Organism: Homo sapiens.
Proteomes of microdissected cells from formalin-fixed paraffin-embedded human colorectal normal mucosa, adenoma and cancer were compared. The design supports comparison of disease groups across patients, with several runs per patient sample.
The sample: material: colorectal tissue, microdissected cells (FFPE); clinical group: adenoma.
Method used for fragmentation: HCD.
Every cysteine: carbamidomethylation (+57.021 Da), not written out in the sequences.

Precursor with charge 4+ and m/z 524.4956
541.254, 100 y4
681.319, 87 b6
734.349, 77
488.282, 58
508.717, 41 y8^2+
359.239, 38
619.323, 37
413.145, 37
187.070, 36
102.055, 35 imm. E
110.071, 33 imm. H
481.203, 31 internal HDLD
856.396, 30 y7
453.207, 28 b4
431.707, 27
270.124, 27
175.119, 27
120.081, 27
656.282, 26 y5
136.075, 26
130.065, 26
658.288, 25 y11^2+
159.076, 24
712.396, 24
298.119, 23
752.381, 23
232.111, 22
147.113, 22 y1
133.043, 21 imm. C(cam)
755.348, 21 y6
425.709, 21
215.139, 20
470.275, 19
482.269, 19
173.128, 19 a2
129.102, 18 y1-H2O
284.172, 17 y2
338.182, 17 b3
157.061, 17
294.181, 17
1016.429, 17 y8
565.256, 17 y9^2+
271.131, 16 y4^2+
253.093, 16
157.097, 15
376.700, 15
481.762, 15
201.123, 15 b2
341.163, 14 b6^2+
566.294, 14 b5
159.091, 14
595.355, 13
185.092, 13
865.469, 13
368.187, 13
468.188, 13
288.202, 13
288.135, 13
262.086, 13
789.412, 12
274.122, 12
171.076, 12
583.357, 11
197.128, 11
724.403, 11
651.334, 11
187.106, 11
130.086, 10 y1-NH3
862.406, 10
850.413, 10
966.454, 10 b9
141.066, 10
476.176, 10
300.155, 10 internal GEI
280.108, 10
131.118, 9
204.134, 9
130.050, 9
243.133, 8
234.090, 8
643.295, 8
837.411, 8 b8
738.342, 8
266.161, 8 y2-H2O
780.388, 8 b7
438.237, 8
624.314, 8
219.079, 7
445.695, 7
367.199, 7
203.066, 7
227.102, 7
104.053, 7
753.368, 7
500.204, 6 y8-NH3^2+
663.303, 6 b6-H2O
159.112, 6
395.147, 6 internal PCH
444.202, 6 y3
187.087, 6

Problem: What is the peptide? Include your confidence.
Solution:
#1 SLHDLDVGEICTVDPCHK | 99%

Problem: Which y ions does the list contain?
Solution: y1, y2, y3, y4, y5, y6, y7, y8, y9 and y11.

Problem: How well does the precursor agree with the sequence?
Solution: With a calculated m/z of 524.4950, the error comes to +1.1 ppm.

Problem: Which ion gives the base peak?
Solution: The ion observed at m/z 541.254 is y4. It represents the last 4 residues (PCHK), charge 1+.

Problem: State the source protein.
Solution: Negative elongation factor B (NELFB, Q8WX92), residues 244 to 261.